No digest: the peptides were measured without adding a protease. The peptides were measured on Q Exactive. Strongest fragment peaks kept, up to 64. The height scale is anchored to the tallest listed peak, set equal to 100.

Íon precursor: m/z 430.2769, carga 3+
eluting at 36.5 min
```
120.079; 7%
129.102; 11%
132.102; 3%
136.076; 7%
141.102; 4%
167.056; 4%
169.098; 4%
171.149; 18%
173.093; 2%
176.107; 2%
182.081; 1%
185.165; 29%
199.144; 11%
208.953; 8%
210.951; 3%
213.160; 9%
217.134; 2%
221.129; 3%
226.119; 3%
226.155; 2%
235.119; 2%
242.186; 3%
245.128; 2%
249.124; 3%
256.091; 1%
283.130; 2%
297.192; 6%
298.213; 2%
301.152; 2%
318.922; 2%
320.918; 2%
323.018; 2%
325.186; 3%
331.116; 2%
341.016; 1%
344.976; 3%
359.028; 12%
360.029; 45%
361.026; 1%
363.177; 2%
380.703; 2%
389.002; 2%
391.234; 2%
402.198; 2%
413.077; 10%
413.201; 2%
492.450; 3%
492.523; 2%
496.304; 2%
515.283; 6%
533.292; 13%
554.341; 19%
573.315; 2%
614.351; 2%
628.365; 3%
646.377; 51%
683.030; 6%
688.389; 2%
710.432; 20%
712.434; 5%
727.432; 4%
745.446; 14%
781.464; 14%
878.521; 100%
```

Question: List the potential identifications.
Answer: VVVIPAGVPRKPG (0.99)

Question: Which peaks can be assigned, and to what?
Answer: 171.149: a2 | 173.093: y2 | 199.144: b2 | 226.119: internal-PAG | 298.213: b3 | 325.186: internal-PAGV | 391.234: y8++ | 496.304: y10++ | 554.341: y5 | 710.432: y7 | 781.464: y8 | 878.521: y9

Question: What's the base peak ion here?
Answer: That peak, m/z 878.521, is y9: the last 9 residues (PAGVPRKPG), charge 1+.

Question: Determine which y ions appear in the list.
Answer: y2, y5, y7, y8, y9 and y10.

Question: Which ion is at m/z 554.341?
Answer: The ion y5 accounts for m/z 554.341: the last 5 residues (PRKPG), charge 1+.